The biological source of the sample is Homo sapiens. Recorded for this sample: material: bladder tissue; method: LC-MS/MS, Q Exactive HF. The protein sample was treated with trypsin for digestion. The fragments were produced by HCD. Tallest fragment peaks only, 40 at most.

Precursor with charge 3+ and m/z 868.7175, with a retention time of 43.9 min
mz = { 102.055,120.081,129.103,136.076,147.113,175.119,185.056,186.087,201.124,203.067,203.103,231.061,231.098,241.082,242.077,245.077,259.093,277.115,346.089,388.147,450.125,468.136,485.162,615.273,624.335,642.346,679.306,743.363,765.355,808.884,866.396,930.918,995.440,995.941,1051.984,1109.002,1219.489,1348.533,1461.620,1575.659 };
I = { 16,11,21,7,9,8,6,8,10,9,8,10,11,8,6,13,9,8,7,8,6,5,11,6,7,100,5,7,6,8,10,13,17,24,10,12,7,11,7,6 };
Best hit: N[Deamidated]SGQNLEEDMGQSEQKADPPATEK
Probability correct: 0.90
Alternative assignments: nothing close
PTMs: deamidation on N1
Formula: C104H166N30O46S
Theoretical neutral mass: 2603.1293 Da
Matched intensity: 76%
Bond coverage: 10 of 23
Protein's organism: Homo sapiens
Order not fixed by the main ion series: N1-S2, G3-Q4, G11-D18, P19-E23
Peak annotations:
m/z 102.055: Imm-E
m/z 129.103: y1-H2O
m/z 147.113: y1
m/z 185.056: b2-H2O
m/z 186.087: int. GQ
m/z 203.067: b2
m/z 203.103: int. TE-CO
m/z 231.098: int. TE
m/z 241.082: int. EE-H2O
m/z 242.077: b3-H2O
m/z 245.077: int. ED
m/z 259.093: int. EE
m/z 388.147: b4
m/z 485.162: b5-NH3
m/z 615.273: b6
m/z 624.335: y6-H2O
m/z 642.346: y6
m/z 743.363: y14++
m/z 808.884: y15++
m/z 866.396: y16++
m/z 930.918: y17++
m/z 995.440: y18++
m/z 995.941: y18++ isotope
m/z 1051.984: y19++
m/z 1109.002: y20++